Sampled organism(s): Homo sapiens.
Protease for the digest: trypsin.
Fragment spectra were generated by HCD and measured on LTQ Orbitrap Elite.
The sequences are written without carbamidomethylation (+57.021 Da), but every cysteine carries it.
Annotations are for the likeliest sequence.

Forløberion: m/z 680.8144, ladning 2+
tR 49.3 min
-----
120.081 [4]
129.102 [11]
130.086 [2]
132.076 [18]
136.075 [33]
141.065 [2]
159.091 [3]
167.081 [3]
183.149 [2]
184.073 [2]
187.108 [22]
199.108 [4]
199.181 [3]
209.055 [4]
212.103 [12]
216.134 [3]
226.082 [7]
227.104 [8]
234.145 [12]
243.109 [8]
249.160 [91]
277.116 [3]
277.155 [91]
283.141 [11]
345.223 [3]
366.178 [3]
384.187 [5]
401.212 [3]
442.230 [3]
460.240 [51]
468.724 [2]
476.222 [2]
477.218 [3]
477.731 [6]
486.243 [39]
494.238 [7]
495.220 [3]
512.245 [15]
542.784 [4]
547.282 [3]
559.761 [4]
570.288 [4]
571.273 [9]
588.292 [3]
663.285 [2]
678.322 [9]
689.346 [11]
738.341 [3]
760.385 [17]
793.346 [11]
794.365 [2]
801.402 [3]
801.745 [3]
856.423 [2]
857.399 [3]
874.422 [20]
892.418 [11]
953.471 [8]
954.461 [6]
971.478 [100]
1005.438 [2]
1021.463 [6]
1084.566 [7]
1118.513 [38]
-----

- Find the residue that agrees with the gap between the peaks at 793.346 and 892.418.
  The observed gap, 99.072, agrees with the residue mass of valine (V), 99.068.

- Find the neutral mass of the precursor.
  Taking the proton mass 1.00728 off the m/z and then multiplying by 2 gives 1359.614 Da.

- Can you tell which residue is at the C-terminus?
  Leucine or isoleucine, written L/I.

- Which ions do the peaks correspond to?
  345.223 → y3
547.282 → y5
678.322 → y6
793.346 → y7
892.418 → y8
1021.463 → y9
1118.513 → y10
559.761 → y10^2+
243.109 → b2
226.082 → b2-17

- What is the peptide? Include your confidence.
  NQPEVDMSDRGI (prob. 99%)